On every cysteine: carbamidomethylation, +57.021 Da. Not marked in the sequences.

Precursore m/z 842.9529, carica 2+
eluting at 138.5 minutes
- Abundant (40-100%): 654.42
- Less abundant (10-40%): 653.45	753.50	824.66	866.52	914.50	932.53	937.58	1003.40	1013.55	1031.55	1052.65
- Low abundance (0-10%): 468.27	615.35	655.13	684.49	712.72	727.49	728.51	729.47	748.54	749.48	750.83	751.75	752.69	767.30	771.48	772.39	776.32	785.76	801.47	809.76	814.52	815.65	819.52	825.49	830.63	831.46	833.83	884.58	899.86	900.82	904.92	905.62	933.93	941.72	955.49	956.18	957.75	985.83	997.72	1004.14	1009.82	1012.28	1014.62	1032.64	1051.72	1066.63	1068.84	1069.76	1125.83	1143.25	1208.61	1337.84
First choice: FSIEGVDALVPMLQR(+10.01)
Match confidence: 99%
Other candidates: none
PTMs: a heavy SILAC label on R15; Elemental formula: C69[13C]6H123N15[15N]4O22S; Mass error: +1.1 ppm; Matched intensity: 60%; Bond coverage: 7 of 14; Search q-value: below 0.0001; Protein's organism: Staphylococcus aureus; Order not fixed by the main ion series: F1-I3, G5-V6, P11-R15
Fragment assignments:
m/z 654.42: y5
m/z 753.50: y6
m/z 866.52: y7
m/z 937.58: y8
m/z 1052.65: y9
m/z 1208.61: y11
m/z 1337.84: y12
m/z 748.54: b7
m/z 819.52: b8
m/z 932.53: b9
m/z 1031.55: b10
m/z 615.35: b6-18
m/z 801.47: b8-18
m/z 914.50: b9-18
m/z 1013.55: b10-18
m/z 749.48: b7+i
m/z 1014.62: b10-18+i
m/z 1032.64: b10+i

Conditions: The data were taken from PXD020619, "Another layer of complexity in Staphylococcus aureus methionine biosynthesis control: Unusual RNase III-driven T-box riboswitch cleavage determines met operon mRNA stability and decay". Organism: Staphylococcus aureus subsp. aureus str. Newman. Enzymatic digestion was performed using trypsin. How were the ions fragmented? By CID. Expect fragment mass errors of up to 0.5 m/z.